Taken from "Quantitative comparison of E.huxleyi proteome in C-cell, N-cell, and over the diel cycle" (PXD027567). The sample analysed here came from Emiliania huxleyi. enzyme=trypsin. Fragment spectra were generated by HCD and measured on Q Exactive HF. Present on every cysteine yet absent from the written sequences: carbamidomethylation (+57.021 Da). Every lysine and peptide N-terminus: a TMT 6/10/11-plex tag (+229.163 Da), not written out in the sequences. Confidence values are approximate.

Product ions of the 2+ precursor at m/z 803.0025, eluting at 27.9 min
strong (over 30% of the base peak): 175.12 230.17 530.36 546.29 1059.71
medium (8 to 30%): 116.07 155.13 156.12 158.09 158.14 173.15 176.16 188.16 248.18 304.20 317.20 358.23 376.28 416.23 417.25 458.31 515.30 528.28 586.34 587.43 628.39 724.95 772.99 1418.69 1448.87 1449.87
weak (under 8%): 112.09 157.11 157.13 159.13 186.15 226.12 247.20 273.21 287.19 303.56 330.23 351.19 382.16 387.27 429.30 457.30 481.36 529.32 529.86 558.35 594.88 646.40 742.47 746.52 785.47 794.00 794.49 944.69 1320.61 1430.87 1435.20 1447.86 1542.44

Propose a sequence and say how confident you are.
#1 KKDEIER (confidence 0.90)

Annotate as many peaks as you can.
cleaved tag (230.17) | y(1)+ (175.12) | y(4)+ (546.29) | b(3)+ (1059.71) | y(3)+ (417.25) | y(1)-NH3+ (158.09) | y(4)-H2O+ (528.28) | b(1)+ (587.43) | b(4)++ (594.88) | parent-NH3++ (794.49) | b(6)+ (1430.87) | y(1)-H2O+ (157.11) | R-NH3 immonium (112.09) | b(2)+ (944.69) | parent-H2O++ (794.00)

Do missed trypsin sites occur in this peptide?
2 missed: after K1 and K2.

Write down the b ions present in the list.
b1, b2, b3, b4 and b6.

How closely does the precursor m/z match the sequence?
Referenced to the computed m/z of 803.0006, the error is +2.4 ppm.